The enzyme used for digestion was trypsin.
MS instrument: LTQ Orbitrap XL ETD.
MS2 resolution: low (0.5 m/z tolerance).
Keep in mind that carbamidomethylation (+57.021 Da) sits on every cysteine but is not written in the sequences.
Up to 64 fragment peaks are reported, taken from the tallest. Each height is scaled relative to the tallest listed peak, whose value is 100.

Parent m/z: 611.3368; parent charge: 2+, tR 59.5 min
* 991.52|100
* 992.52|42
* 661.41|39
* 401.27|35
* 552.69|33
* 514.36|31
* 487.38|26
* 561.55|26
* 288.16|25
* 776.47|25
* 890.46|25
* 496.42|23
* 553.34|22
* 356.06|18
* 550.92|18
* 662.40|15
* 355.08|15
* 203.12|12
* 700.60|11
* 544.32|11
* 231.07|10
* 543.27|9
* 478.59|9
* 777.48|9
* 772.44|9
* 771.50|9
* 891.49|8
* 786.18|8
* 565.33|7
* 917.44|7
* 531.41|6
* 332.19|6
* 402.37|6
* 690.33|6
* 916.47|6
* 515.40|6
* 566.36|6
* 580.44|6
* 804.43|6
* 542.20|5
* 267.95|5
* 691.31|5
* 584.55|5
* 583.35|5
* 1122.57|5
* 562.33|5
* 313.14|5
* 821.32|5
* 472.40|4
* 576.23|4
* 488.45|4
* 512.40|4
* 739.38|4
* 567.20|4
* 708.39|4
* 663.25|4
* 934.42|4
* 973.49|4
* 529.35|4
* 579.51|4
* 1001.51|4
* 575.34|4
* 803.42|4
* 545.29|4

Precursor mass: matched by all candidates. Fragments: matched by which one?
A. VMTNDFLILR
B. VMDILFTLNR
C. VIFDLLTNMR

Choose A, VMTNDFLILR.

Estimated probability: 99%
Fragment matches:
mz,ion
991.52,y8
992.52,y8 M+1
661.41,y5
401.27,y3
514.36,y4
487.38,y8-H2O^2+
288.16,y2
776.47,y6
890.46,y7
496.42,y8^2+ or y4-H2O
662.40,y5 M+1
203.12,a2
231.07,b2
543.27,b5-H2O
777.48,y6 M+1
891.49,y7 M+1
917.44,b8-NH3
332.19,b3
402.37,y3 M+1
690.33,b6-H2O
916.47,b8-H2O
515.40,y4 M+1
804.43,b7-NH3
1122.57,y9
821.32,b7
708.39,b6
934.42,b8
973.49,y8-H2O
803.42,b7-H2O